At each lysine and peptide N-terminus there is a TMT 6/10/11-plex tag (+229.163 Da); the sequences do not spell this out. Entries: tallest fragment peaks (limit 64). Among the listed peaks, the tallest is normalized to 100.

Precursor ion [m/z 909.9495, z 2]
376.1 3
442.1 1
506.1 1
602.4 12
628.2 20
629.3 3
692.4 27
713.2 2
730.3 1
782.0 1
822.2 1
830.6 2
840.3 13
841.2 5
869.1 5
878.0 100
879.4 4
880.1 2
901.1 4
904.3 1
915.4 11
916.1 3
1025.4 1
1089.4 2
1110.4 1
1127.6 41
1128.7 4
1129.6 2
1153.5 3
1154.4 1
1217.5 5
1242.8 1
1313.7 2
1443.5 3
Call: M[Oxidation]EADPDGQQPEK [99%]
Error: -1.5 ppm
Matched intensity: 44%
Bonds covered: 4 of 11
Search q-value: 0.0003
Protein: SWI/SNF complex subunit SMARCC1 (SMARCC1, Q92922)
Location: 781-792
Species: Homo sapiens
Residues whose order the peaks leave open: M1-D4, P5-D6, G7-Q9, P10-E11
Explained peaks: y1 at 376.1, y3 at 602.4, b4 at 692.4, y5-H2O at 840.3, y5-H2O M+1 at 841.2, precursor-H2O^2 at 901.1, y6 at 915.4, y8 at 1127.6, y8 M+1 at 1128.7, b9 at 1217.5, b11 at 1443.5

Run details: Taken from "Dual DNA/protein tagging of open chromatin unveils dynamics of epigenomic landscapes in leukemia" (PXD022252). Sample from Homo sapiens. Biotin-labelled nuclear lysates enriched on streptavidin beads, on-bead LysC/trypsin digestion, TMT labelling, pooling, basic reversed-phase fractionation into 24 fractions; nanoLC on Accucore C18, Orbitrap Fusion with SPS-MS3 TMT quantification. Recorded for this sample: material: nuclear lysate; extract: streptavidin enrichment of biotin-tagged chromatin proteins. Digestion: trypsin. The instrument was LTQ Orbitrap, and the fragmentation method was CID. Fragment masses are of low resolution, good to about 0.5 m/z.